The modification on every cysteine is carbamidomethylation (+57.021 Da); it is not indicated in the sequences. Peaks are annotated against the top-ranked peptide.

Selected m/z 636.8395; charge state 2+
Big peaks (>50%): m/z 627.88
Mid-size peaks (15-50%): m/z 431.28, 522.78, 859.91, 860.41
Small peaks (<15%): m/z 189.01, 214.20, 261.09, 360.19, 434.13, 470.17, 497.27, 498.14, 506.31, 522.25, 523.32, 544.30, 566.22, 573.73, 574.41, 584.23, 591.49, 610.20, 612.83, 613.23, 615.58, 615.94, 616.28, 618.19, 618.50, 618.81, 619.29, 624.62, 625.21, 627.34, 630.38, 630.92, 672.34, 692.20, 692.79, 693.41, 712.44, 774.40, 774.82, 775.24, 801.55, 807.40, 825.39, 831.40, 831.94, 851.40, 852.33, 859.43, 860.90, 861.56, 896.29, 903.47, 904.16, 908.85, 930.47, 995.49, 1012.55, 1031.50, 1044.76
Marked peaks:
a2+: 214.20
y2+: 261.09
y3+: 360.19
y4+: 431.28
y5+: 544.30
b5-NH3+: 584.23
prec-H2O++: 627.88
y6+: 672.34
b7-NH3+: 825.39
y8+: 930.47
b9-NH3+: 995.49
b9+: 1012.55
y9+: 1031.50
Putative peptide: QLTEEQIAVNK
Assignment confidence: very high
PTMs: none
Chemical formula: C54H93N15O20
Precursor mass error: -6.0 ppm
Cleavages seen: 7 of 10
Protein: Carbonic anhydrase (AB1Y20_000995, A0AB34K6G2)
Organism: Prymnesium parvum
Observed mass: 1271.664 Da
Order taken from the database: Q1-L2, N10-K11

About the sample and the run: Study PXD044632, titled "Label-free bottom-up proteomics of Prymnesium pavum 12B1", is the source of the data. Taxon: Prymnesium parvum. The sample: strain: 12B1; material: lyophilized cell pellet; extract: tryptic peptides (urea/SDS lysate). The protease used was trypsin. Recorded with CID fragmentation (instrument: Orbitrap Fusion). Fragment tolerance: 0.5 m/z.